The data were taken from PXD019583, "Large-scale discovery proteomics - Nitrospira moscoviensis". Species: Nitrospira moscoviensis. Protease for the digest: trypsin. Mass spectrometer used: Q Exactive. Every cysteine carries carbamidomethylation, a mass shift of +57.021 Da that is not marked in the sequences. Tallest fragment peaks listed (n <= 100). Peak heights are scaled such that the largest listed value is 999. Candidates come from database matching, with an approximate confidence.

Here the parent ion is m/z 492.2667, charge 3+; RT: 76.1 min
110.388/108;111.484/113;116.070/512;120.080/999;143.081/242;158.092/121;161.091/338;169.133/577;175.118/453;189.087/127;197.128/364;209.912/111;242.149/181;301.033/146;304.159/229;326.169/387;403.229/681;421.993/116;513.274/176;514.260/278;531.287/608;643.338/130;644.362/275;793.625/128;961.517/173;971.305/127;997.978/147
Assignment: STPVELGFLQVER (prob. 99%)
Mods: none
Calculated mass: 1473.7827 Da
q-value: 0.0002
From protein: Transcription termination/antitermination protein NusG (nusG, A0A0K2G9J3)
Position in protein: 165-177
Organism: Nitrospira moscoviensis
What each peak is:
120.080	imm(F)
158.092	y1-NH3
161.091	a2
169.133	internal PV-CO
175.118	y1
189.087	b2
197.128	internal PV
242.149	internal LQ
304.159	y2
326.169	internal PVE
403.229	y3
513.274	y4-H2O
514.260	b5
531.287	y4
644.362	y5